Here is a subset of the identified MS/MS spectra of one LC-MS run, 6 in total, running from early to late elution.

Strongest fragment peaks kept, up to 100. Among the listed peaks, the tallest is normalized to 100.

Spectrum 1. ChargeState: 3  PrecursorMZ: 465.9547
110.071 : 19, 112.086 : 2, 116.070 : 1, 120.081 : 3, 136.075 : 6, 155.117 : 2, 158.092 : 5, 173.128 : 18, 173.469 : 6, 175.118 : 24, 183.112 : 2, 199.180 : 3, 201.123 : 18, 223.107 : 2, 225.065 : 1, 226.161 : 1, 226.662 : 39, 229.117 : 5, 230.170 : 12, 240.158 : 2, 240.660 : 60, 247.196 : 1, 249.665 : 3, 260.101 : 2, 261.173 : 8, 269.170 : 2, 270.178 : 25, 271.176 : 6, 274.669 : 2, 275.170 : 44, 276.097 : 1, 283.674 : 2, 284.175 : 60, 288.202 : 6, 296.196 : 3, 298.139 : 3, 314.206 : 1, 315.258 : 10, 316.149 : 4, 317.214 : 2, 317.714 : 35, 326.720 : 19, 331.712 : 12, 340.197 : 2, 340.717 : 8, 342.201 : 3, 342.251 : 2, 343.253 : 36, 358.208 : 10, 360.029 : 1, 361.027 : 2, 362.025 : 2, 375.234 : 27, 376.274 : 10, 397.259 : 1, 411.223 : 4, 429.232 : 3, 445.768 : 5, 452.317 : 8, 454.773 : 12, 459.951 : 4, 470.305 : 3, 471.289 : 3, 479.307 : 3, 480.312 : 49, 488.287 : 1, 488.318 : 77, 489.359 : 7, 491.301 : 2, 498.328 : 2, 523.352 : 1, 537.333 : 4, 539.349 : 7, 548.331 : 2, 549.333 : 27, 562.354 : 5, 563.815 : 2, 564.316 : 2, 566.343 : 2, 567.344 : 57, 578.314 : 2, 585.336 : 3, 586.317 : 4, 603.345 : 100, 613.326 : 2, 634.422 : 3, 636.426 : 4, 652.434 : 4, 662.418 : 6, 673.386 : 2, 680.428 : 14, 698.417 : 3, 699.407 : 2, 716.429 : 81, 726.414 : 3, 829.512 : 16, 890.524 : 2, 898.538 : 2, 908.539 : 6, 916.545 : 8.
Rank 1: [TMT6plex]-LHSLLDISLR (confident)
Mods: a TMT 6/10/11-plex tag on the N-terminus
Formula: C60[13C]4H111N16[15N]O17
Ion assignments: imm(H) 110.071 | imm(R-NH3) 112.086 | y1-NH3 158.092 | internal SL-CO 173.128 | y1 175.118 | internal SL-H2O 183.112 | internal SL 201.123 | internal LD 229.117 | cleaved tag 230.170 | b2²⁺ 240.660 | y2-NH3 271.176 | b3-H2O²⁺ 275.170 | b3²⁺ 284.175 | y2 288.202 | internal SLL-H2O 296.196 | internal DIS-H2O 298.139 | internal SLL 314.206 | a1 315.258 | internal DIS 316.149 | b4-H2O²⁺ 331.712 | b4²⁺ 340.717 | internal LLD 342.201 | b1 343.253 | y3-NH3 358.208 | y3 375.234 | b5²⁺ 397.259 | internal SLLD 429.232 | b6-H2O²⁺ 445.768 | a2 452.317 | b6²⁺ 454.773 | prec-H2O³⁺ 459.951 | y4-H2O 470.305 | y4-NH3 471.289 | b2 480.312 | y4 488.318 | a3 539.349 | b3-H2O 549.333 | b3 567.344 | y5-H2O 585.336 | y5-NH3 586.317 | y5 603.345 | a4 652.434 | b4-H2O 662.418 | b4 680.428 | y6-H2O 698.417 | y6-NH3 699.407 | y6 716.429 | y7 829.512 | b6-H2O 890.524 | y8-H2O 898.538 | b6 908.539 | y8 916.545

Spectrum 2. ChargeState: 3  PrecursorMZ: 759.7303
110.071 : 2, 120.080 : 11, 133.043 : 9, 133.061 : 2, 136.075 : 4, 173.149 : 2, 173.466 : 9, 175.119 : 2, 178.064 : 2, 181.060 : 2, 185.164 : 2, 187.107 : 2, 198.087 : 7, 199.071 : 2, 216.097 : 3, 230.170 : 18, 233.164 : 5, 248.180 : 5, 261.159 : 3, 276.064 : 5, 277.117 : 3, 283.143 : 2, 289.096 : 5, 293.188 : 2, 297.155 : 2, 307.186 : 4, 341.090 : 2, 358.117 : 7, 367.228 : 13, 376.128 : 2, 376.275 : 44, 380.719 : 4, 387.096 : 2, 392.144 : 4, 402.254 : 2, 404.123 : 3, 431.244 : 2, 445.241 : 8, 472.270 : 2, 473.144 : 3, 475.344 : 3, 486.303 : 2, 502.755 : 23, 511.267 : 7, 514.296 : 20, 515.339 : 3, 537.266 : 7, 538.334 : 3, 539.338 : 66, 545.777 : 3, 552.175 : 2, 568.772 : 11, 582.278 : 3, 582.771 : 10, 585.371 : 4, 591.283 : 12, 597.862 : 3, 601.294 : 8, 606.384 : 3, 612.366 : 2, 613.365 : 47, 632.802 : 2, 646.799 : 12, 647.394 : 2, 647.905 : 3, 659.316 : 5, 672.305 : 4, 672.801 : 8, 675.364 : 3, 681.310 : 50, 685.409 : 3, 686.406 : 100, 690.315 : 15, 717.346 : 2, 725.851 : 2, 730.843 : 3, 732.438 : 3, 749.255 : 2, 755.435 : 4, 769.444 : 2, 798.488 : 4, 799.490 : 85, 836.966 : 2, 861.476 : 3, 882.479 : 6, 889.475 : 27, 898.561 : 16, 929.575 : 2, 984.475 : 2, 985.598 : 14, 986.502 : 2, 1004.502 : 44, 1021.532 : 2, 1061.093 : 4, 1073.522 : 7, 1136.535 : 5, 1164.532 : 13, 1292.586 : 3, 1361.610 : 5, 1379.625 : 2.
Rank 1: [TMT6plex]-HFVFEDC[Carbamidomethyl]QSVIFYK[TMT6plex] (confident)
Mods: a TMT 6/10/11-plex tag on the N-terminus, carbamidomethylation on C7 and a TMT 6/10/11-plex tag on K14
Formula: C102[13C]8H159N21[15N]2O27S
Ion assignments: imm(H) 110.071 | imm(F) 120.080 | imm(C(cam)) 133.043 | imm(Y) 136.075 | internal SV 187.107 | internal QS-H2O 198.087 | internal QS 216.097 | cleaved tag 230.170 | internal IF-CO 233.164 | internal IF 261.159 | internal DC[Carbamidomethyl] 276.064 | internal FE 277.117 | internal C[Carbamidomethyl]Q 289.096 | b3²⁺ 307.186 | internal C[Carbamidomethyl]QS-H2O 358.117 | b1 367.228 | internal C[Carbamidomethyl]QS 376.128 | y1 376.275 | b4²⁺ 380.719 | internal FED 392.144 | internal DC[Carbamidomethyl]Q 404.123 | b5²⁺ 445.241 | a2 486.303 | b6²⁺ 502.755 | b2 514.296 | y2 539.338 | internal FEDC[Carbamidomethyl] 552.175 | b7²⁺ 582.771 | a3 585.371 | b3 613.365 | b8²⁺ 646.799 | b9-H2O²⁺ 681.310 | y3 686.406 | b9²⁺ 690.315 | b10-H2O²⁺ 730.843 | y4 799.490 | a5 861.476 | b5 889.475 | y5 898.561 | y6 985.598 | b6 1004.502 | a7 1136.535 | b7 1164.532 | b8 1292.586 | b9-H2O 1361.610 | b9 1379.625

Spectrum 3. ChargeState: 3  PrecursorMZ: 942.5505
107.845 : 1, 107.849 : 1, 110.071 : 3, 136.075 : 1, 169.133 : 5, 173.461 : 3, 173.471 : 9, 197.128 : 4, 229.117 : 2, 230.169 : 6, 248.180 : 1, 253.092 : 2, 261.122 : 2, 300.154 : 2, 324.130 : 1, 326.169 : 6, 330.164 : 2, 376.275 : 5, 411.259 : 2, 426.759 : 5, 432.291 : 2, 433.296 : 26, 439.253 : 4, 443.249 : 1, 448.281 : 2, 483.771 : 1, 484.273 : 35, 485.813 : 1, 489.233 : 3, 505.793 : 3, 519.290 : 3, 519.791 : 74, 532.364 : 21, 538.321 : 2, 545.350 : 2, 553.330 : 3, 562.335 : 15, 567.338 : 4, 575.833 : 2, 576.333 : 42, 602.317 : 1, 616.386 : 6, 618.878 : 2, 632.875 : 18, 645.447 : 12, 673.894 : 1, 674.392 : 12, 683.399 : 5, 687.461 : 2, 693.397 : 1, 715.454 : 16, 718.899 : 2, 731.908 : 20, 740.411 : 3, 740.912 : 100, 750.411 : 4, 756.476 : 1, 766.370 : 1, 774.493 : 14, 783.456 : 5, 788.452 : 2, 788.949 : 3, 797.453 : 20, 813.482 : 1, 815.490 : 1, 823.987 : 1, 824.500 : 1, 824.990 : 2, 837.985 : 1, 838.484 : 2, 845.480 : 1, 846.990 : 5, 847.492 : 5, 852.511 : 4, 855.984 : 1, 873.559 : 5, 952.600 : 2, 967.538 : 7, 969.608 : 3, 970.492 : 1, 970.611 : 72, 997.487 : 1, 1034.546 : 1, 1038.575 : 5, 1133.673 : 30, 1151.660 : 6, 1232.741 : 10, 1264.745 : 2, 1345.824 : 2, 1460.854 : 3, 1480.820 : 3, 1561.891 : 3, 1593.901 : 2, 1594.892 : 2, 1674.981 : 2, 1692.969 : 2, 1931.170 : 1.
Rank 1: [TMT6plex]-TLTAVHDAILTDLVYPVEIVGK[TMT6plex] (confident)
Mods: a TMT 6/10/11-plex tag on the N-terminus and a TMT 6/10/11-plex tag on K22
Formula: C125[13C]8H219N27[15N]2O37
Ion assignments: imm(H) 110.071 | imm(Y) 136.075 | internal PV-CO 169.133 | internal PV 197.128 | internal DL 229.117 | cleaved tag 230.169 | internal HD 253.092 | internal YP 261.122 | internal DAI 300.154 | internal HDA 324.130 | internal PVE 326.169 | internal LTD 330.164 | y1 376.275 | b6²⁺ 426.759 | y2 433.296 | internal PVEI 439.253 | internal ILTD 443.249 | b7²⁺ 484.273 | y7²⁺ 485.813 | internal YPVE 489.233 | b8²⁺ 519.791 | y3 532.364 | internal PVEIV 538.321 | b3 545.350 | y8²⁺ 567.338 | b9²⁺ 576.333 | b4 616.386 | b10²⁺ 632.875 | y4 645.447 | b11-H2O²⁺ 674.392 | b11²⁺ 683.399 | a5 687.461 | b5 715.454 | b12-H2O²⁺ 731.908 | b12²⁺ 740.912 | y5-H2O 756.476 | y5 774.493 | b13-H2O²⁺ 788.452 | b13-H2O²⁺ M+1 788.949 | b13²⁺ 797.453 | b14²⁺ 846.990 | b14²⁺ M+1 847.492 | b6 852.511 | y6 873.559 | y7-H2O 952.600 | b7 967.538 | y7 970.611 | b8 1038.575 | y8 1133.673 | b9 1151.660 | y9 1232.741 | b10 1264.745 | y10 1345.824 | y11 1460.854 | b12 1480.820 | y12 1561.891 | b13 1593.901 | b13 M+1 1594.892 | y13 1674.981 | b14 1692.969

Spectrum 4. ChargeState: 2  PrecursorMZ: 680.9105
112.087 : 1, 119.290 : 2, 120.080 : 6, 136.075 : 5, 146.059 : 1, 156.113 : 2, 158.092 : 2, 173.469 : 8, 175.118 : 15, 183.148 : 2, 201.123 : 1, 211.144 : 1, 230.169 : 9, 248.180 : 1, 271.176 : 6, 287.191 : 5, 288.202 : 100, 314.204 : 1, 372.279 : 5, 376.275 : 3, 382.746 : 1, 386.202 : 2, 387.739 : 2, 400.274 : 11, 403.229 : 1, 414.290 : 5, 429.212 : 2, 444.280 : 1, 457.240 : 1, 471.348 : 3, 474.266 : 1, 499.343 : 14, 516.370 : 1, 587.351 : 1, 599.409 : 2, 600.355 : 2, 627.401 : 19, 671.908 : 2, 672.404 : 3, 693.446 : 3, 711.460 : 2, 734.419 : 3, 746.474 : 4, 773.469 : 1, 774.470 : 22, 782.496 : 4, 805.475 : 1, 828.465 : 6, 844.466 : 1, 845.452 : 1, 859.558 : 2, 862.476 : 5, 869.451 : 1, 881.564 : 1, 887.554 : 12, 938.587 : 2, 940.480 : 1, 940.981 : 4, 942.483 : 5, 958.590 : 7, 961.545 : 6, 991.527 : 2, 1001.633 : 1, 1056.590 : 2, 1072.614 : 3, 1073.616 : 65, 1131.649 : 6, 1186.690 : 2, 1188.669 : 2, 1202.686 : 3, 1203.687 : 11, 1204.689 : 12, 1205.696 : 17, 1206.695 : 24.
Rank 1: [TMT6plex]-GLVQFIADLR (confident)
Mods: a TMT 6/10/11-plex tag on the N-terminus
Formula: C60[13C]4H106N15[15N]O16
Ion assignments: imm(R-NH3) 112.087 | imm(F) 120.080 | y1-NH3 158.092 | y1 175.118 | cleaved tag 230.169 | y2-NH3 271.176 | b1 287.191 | y2 288.202 | a2 372.279 | y3-NH3 386.202 | b2 400.274 | y3 403.229 | y4-NH3 457.240 | a3 471.348 | y4 474.266 | b3 499.343 | y5 587.351 | a4 599.409 | b4 627.401 | prec-H2O²⁺ 671.908 | prec-H2O²⁺ M+1 672.404 | y6 734.419 | a5 746.474 | b5 774.470 | y7-H2O 844.466 | y7-NH3 845.452 | a6 859.558 | y7 862.476 | b6 887.554 | b7 958.590 | y8 961.545 | b8-NH3 1056.590 | b8 1073.616 | b9 1186.690

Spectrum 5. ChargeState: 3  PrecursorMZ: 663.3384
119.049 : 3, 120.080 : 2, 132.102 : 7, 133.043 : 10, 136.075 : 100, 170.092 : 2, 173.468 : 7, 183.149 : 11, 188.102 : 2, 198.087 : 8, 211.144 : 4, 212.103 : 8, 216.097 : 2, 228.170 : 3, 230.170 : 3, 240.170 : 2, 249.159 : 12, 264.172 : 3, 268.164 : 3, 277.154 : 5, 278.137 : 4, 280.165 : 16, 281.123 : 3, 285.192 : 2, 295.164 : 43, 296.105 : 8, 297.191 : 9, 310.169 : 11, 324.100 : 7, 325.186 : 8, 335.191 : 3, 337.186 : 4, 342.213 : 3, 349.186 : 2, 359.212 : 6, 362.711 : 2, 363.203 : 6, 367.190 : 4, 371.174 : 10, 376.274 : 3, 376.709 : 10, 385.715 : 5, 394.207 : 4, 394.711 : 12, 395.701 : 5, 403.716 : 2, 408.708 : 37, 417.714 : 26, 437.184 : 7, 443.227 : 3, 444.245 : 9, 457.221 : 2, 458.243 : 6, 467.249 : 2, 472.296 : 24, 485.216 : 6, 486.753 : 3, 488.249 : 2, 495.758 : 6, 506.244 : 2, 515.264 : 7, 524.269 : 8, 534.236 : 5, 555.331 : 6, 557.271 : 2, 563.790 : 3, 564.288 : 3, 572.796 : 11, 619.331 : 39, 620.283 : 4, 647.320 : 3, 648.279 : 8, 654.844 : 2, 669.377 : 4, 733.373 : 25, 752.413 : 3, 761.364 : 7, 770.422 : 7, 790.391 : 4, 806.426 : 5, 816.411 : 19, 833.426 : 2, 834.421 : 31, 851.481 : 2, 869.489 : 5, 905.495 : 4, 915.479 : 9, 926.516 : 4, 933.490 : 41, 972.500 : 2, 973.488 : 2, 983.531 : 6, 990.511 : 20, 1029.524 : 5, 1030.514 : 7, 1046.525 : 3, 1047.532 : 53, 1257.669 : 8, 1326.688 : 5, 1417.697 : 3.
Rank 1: [TMT6plex]-ELM[Oxidation]NTVGGPLC[Carbamidomethyl]YIYI (confident)
Mods: a TMT 6/10/11-plex tag on the N-terminus, oxidation on M3 and carbamidomethylation on C11
Formula: C87[13C]4H143N18[15N]O26S2
Ion assignments: y1 132.102 | imm(C(cam)) 133.043 | imm(Y) 136.075 | internal PL-CO 183.149 | internal NT-CO 188.102 | internal NT-H2O 198.087 | internal PL 211.144 | internal GGP 212.103 | internal NT 216.097 | cleaved tag 230.170 | internal GPL 268.164 | y2-H2O 277.154 | y2 295.164 | internal C[Carbamidomethyl]Y-CO 296.105 | internal C[Carbamidomethyl]Y 324.100 | internal GGPL 325.186 | b1 359.212 | internal PLC[Carbamidomethyl] 371.174 | internal LC[Carbamidomethyl]Y 437.184 | b2 472.296 | y13³⁺ 506.244 | internal PLC[Carbamidomethyl]Y 534.236 | b3-CH4SO 555.331 | b3 619.331 | internal PLC[Carbamidomethyl]YI 647.320 | b4-CH4SO 669.377 | b4 733.373 | b5-CH4SO 770.422 | a5 806.426 | b5-H2O 816.411 | b5 834.421 | b6-CH4SO 869.489 | a6 905.495 | b6-H2O 915.479 | b7-CH4SO 926.516 | b6 933.490 | b7-H2O 972.500 | b7-NH3 973.488 | b8-CH4SO 983.531 | b7 990.511 | b8-H2O 1029.524 | b8-NH3 1030.514 | b8 1047.532 | b10 1257.669 | b11 1417.697

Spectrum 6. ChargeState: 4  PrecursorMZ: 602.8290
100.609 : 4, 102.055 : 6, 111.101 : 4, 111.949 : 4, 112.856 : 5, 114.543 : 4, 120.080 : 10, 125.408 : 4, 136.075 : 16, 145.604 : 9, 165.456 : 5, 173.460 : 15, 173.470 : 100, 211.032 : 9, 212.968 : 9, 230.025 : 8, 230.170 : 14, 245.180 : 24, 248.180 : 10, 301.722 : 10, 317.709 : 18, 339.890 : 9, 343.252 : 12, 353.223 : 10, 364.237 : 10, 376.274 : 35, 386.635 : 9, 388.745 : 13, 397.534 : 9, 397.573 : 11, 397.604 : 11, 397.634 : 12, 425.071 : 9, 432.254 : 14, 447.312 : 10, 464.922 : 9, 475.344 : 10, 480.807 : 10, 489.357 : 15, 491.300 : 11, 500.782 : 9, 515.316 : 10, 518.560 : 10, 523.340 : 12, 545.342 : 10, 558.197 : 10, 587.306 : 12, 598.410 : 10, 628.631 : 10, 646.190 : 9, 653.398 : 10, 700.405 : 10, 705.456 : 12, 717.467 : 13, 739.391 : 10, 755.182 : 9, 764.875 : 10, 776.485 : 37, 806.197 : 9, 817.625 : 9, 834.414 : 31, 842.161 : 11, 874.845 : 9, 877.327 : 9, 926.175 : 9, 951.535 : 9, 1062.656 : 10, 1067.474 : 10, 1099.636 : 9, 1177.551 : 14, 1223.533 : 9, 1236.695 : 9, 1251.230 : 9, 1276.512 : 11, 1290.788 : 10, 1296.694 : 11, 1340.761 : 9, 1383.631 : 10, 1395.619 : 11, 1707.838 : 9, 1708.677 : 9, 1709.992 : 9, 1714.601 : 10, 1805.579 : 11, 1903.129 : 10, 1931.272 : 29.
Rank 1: [TMT6plex]-LPPPAALASAIDDIC[Carbamidomethyl]ELAVSR (probable)
Mods: a TMT 6/10/11-plex tag on the N-terminus and carbamidomethylation on C15
Formula: C103[13C]4H179N26[15N]O33S
Ion assignments: imm(E) 102.055 | cleaved tag 230.170 | b1 343.252 | y4 432.254 | y5 545.342 | b5 705.456 | b6 776.485 | y7 834.414 | y10 1177.551

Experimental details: Species of origin: Thermochaetoides thermophila. Conditions of this sample: strain: CGMCC 3.17990; material: mycelium; medium: CCM medium; time: 3 days growth; temperature: 30, 50 and 55 °C mixed in one TMT set; fraction: 10. Digestion was done with trypsin. Precursors were fragmented using HCD; instrument: Q Exactive Plus.